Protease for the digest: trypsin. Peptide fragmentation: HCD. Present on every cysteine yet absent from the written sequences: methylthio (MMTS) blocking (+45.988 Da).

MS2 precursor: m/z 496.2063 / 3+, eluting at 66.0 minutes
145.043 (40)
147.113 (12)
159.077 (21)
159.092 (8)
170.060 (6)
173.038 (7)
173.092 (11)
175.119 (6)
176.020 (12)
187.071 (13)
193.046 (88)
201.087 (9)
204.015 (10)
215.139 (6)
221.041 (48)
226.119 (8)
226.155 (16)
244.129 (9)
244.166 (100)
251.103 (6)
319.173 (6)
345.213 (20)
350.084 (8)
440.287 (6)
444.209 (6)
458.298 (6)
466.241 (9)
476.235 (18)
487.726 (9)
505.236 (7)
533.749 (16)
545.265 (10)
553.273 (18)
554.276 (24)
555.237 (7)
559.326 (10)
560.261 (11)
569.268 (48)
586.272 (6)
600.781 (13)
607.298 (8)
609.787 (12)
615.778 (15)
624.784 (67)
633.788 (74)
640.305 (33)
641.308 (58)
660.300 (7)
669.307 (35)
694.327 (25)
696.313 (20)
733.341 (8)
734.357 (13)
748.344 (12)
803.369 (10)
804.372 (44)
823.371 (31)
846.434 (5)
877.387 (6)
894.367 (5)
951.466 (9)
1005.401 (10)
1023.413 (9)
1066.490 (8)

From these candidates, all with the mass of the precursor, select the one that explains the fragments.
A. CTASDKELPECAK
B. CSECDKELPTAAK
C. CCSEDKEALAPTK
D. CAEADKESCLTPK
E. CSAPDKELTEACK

D (CAEADKESCLTPK). Number of matched b and y ions: 3 for A, 2 for B, 3 for C, 16 for D and 2 for E.

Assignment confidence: very strong
Peak assignments:
- 244.17: y2+
- 193.05: a2+
- 633.79: y11++
- 624.78: y11-H2O++
- 569.27: y10++
- 221.04: b2+
- 669.31: y12++
- 823.37: y7+
- 694.33: y6+
- 159.08: int. AD-CO
- 345.21: y3+
- 476.24: y8++
- 533.75: y9++
- 226.16: y2-H2O+
- 187.07: int. AD
- 147.11: y1+
- 560.26: y10-H2O++
- 173.09: int. AE-CO
- 201.09: int. AE
- 951.47: y8+
- 244.13: int. DK
- 1066.49: y9+
- 607.30: y5+
- 350.08: b3+
- 660.30: y12-H2O++
- 458.30: y4+
- 444.21: int. EADK
- 440.29: y4-H2O+
- 215.14: int. LT